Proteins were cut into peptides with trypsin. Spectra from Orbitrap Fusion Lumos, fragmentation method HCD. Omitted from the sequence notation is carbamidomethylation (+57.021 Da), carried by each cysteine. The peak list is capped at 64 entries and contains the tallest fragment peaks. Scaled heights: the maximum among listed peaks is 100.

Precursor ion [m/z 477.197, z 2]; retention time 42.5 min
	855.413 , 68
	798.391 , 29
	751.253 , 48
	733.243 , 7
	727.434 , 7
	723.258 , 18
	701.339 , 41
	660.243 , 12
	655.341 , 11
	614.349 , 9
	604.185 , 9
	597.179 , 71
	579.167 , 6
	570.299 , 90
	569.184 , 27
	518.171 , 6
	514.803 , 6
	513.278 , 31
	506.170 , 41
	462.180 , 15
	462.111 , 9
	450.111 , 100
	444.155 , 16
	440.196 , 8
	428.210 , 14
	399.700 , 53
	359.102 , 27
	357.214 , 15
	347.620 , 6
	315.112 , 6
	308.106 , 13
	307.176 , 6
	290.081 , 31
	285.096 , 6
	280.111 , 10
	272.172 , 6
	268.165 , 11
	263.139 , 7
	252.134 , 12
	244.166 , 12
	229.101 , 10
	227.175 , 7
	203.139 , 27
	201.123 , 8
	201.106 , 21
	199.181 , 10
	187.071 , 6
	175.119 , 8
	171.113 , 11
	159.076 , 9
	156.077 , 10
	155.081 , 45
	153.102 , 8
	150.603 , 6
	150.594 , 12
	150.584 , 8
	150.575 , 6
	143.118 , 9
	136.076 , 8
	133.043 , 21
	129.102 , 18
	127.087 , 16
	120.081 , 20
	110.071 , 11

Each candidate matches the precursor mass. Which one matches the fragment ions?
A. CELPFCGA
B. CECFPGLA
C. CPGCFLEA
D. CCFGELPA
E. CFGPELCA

B

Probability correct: 90%
Labelled peaks: 120.081: imm. F | 133.043: a1 | 203.139: y2 | 268.165: int PGL | 290.081: b2 | 357.214: y4 | 450.111: b3 | 462.180: int CFPG | 569.184: a4 | 579.167: b4-H2O | 597.179: b4 | 723.258: a6 | 733.243: b6-H2O | 751.253: b6